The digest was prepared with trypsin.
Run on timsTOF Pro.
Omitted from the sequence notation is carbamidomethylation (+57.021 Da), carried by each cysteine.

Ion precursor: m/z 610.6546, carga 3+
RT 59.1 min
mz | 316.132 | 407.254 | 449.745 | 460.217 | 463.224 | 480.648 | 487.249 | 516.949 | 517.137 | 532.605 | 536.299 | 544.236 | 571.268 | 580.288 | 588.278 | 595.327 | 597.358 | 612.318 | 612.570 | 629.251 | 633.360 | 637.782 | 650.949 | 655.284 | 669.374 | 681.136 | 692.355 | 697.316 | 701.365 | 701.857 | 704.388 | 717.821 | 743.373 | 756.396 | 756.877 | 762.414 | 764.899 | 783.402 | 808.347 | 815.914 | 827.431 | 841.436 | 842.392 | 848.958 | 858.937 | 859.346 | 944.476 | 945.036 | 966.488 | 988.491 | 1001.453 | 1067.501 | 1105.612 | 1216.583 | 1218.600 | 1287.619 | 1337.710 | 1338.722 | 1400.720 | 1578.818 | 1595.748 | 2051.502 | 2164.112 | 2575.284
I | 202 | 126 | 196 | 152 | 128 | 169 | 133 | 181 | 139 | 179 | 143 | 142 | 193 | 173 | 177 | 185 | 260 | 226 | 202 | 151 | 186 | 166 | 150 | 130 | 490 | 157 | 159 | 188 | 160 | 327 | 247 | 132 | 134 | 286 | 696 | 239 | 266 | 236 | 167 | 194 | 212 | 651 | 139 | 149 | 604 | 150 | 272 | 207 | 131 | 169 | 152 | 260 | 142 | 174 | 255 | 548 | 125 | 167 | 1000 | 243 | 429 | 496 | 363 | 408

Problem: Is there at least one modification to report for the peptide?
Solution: Yes. On the peptide: oxidation on M9.

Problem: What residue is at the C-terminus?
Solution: It is lysine (K).

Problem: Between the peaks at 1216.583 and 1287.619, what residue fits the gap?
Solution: The gap amounts to 71.036; the matching residue is alanine (A) at residue mass 71.037.

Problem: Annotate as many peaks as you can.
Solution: y4 (536.299), y5 +P (633.360), y6 +A (704.388), y8 +M[+15.9949]H (988.491), y10 +EV (1216.583), y11 +A (1287.619), y12 +L (1400.720), y13(2+) +Q (764.899), y15(2+) +ST (858.937), y12-17(2+) (692.355), y13-17(2+) (756.396)

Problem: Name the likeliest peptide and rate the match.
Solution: LSTQLAEVM[+15.9949]HAPEFLK, 99%

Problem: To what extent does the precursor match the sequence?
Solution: The m/z should be 610.6537 in theory, so the error is +1.4 ppm.